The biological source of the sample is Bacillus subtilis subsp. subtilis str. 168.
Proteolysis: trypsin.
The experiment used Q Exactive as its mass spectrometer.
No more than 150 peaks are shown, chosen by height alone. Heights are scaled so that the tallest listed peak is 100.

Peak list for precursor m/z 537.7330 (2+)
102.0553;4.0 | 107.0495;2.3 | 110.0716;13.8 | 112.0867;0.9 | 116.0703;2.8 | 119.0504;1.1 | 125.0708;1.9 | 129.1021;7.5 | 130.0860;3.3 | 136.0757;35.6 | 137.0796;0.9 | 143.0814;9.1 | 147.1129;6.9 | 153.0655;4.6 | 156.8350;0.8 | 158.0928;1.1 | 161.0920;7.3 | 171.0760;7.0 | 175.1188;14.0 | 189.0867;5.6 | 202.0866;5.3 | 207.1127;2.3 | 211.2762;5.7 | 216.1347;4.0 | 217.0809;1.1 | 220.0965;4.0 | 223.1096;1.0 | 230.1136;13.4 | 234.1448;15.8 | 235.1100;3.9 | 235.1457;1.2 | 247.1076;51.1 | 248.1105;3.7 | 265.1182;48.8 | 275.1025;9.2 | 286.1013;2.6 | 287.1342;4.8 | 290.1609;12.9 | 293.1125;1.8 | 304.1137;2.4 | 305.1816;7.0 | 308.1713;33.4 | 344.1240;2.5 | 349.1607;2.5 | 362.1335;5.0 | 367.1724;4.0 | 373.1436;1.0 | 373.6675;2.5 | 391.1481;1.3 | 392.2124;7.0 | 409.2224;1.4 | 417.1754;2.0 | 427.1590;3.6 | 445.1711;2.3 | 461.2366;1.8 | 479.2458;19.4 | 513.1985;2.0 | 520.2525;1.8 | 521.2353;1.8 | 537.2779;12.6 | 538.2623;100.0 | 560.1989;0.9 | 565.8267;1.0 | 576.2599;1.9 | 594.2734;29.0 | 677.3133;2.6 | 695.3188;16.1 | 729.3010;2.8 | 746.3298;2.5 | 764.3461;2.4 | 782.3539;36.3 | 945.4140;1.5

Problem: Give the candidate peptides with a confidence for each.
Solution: EYSTDSSASK
Conf.: 0.99

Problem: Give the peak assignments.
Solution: a1 = 102.0553 | y1-H2O = 129.1021 | y1-NH3 = 130.0860 | Imm-Y = 136.0757 | Imm-Y isotope = 137.0796 | y1 = 147.1129 | internal ST-CO = 161.0920 | internal ST-H2O = 171.0760 | internal ST = 189.0867 | y2-H2O = 216.1347 | internal TD = 217.0809 | y2 = 234.1448 | y2 isotope = 235.1457 | a2 = 265.1182 | b2-H2O = 275.1025 | internal STD-H2O = 286.1013 | b2 = 293.1125 | internal STD = 304.1137 | y3 = 305.1816 | b3-H2O = 362.1335 | internal STDS = 391.1481 | y4 = 392.2124 | y5-H2O = 461.2366 | y5 = 479.2458 | y6-H2O = 576.2599 | y6 = 594.2734 | y7-H2O = 677.3133 | y7 = 695.3188 | y8-H2O = 764.3461 | y8 = 782.3539 | y9 = 945.4140

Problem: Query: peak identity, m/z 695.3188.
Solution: The ion y7 gives the peak at m/z 695.3188; it corresponds to the last 7 residues (TDSSASK), charge 1+.

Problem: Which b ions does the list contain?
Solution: b2.

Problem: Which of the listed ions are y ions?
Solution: y1, y2, y3, y4, y5, y6, y7, y8 and y9.

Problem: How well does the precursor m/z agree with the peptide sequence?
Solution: Compared with the calculated m/z (537.7329), the error amounts to +0.1 ppm.